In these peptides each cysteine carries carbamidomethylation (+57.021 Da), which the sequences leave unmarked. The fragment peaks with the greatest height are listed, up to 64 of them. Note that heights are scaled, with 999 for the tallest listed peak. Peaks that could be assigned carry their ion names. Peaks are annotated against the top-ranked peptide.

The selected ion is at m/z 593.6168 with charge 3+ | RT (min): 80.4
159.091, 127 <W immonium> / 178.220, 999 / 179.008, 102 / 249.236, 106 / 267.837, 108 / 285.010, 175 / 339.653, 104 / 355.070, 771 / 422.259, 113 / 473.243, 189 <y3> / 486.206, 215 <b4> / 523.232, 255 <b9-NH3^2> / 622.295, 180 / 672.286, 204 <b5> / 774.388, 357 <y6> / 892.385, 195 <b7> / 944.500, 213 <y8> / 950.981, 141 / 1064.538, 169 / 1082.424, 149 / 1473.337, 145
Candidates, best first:
1. HYNAWYGLGMIYYK | 90%
Molecular formula: C87H115N19O20S
Precursor mass error: -0.0 ppm
Backbone bonds with an ion: 6 of 13
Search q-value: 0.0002
Species: Homo sapiens
Precursor neutral mass: 1777.829 Da
Order not fixed by the main ion series: H1-A4, G9-I11, Y12-K14

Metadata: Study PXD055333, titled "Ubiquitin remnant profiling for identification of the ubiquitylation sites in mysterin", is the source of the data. Species: Homo sapiens. Sample conditions: strain: HEK293T; material: cells; genotype: mysterin RING finger and RZ finger mutant (H4014N/H4509A) overexpression; extract: K-ε-GG ubiquitin remnant peptide enrichment. Digestion was done with trypsin. Instrument: Orbitrap Fusion Lumos, HCD.